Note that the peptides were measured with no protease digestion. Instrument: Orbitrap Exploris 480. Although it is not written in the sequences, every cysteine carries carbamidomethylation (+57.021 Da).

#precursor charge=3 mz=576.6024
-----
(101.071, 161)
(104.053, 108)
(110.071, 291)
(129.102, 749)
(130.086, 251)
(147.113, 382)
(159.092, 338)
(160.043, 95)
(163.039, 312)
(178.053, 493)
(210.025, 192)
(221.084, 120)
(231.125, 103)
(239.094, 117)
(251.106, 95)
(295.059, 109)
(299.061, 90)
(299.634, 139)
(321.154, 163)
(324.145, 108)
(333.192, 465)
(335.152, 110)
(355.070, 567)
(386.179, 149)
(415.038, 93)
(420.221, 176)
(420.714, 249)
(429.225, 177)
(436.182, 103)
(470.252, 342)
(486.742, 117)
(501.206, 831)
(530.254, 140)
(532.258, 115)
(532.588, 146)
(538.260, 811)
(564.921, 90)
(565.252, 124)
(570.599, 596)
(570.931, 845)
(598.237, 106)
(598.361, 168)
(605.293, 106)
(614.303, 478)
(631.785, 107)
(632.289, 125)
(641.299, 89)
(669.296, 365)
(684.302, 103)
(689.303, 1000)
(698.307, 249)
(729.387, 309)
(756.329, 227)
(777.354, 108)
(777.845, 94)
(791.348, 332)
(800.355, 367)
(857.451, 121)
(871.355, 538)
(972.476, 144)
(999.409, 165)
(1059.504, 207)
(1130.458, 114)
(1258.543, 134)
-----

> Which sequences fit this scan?
DNRDPASDQMKHWK
Conf.: very strong

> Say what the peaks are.
ion	m/z
y1	147.11
y2	333.19
y3	470.25
y5	729.39
y6	857.45
y6(2+)	429.23
y7	972.48
y7(2+)	486.74
y8	1059.50
y8(2+)	530.25
y10(2+)	614.30
y13(3+)	538.26
b3	386.18
b4	501.21
b4(2+)	251.11
b5(2+)	299.63
b6	669.30
b6(2+)	335.15
b7	756.33
b8	871.36
b8(2+)	436.18
b9	999.41
b10	1130.46
b11	1258.54
b12(2+)	698.31
b13(2+)	791.35
y1-H2O	129.10
y1-NH3	130.09
y6-NH3(2+)	420.71
y10-H2O(2+)	605.29
b12-H2O(2+)	689.30
a6	641.30
precursor-H2O(3+)	570.60
precursor-NH3(3+)	570.93
int. HW	324.15
Imm-Q	101.07
Imm-M	104.05
Imm-H	110.07
Imm-W	159.09